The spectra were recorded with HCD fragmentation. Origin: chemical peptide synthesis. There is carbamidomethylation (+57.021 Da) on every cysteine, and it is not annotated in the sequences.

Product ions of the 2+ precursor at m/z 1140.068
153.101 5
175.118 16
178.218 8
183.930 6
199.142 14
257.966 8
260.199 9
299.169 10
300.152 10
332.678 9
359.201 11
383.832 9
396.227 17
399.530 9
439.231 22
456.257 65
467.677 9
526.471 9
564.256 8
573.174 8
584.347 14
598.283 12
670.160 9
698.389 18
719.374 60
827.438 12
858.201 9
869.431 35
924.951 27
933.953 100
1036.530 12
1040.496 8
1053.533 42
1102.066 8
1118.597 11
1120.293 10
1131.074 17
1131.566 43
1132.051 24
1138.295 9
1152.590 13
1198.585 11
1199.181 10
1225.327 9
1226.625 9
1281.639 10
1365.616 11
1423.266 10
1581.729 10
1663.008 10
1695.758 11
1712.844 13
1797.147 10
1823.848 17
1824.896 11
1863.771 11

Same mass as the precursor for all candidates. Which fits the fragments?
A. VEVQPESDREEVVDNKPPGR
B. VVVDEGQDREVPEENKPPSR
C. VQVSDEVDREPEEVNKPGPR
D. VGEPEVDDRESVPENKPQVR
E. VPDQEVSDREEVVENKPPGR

Answer: B (VVVDEGQDREVPEENKPPSR). b and y ion matches: 2 for A, 17 for B, 1 for C, 1 for D and 1 for E.

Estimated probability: 99%
Peak labels:
933.953: y16^2+
456.257: y4
719.374: y12^2+
1131.566: precursor-NH3^2+
1053.533: y9
869.431: y15^2+
924.951: y16-H2O^2+
439.231: y4-NH3
698.389: y6
1131.074: precursor-H2O^2+
1823.848: b16
175.118: y1
584.347: y5
199.142: b2
1152.590: y10
598.283: int(PEENK)
827.438: y7
1695.758: b15
359.201: y3
1281.639: y11
1581.729: b14
1226.625: b11